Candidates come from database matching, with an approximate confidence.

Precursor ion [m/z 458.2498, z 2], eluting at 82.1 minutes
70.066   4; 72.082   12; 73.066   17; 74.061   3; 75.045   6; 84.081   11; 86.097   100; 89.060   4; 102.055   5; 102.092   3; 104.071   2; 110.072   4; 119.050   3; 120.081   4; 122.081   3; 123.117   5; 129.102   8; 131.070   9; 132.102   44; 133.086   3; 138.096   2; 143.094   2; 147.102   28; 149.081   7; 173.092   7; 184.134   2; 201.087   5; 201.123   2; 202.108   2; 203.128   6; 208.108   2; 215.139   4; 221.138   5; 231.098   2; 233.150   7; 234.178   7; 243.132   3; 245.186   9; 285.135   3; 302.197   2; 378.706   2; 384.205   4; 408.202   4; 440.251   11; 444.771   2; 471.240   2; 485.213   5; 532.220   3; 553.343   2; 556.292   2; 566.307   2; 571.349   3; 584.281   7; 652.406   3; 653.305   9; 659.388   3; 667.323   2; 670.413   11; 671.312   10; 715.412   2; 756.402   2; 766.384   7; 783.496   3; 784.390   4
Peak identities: 132.102 -> y_1 +L, 245.186 -> y_2 +L, 715.412 -> y_6, 201.087 -> b_2 +AE, 485.213 -> b_4 +FH, 584.281 -> b_5 +V, 671.312 -> b_6 +S, 784.390 -> b_7 +L, 653.305 -> b_6-H2O, 766.384 -> b_7-H2O, 173.092 -> a_2, 756.402 -> a_7, 201.123 -> internal SL, 285.135 -> internal FH, 384.205 -> internal FHV, 72.082 -> Imm-V, 86.097 -> Imm-L/I, 102.055 -> Imm-E, 110.072 -> Imm-H, 120.081 -> Imm-F
Leading candidate: AEFHVSLL (good, 95%)
Elemental formula: C43H66N10O12
Precursor error: -1.2 ppm
Bond coverage: 5 of 7
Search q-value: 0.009
Species: Homo sapiens
Neutral mass: 914.485 Da

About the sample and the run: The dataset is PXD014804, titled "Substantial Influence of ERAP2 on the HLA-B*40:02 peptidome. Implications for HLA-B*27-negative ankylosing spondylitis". The sample analysed here came from Homo sapiens. Note that the peptides were measured with no protease digestion. Which instrument and fragmentation? Q Exactive and HCD.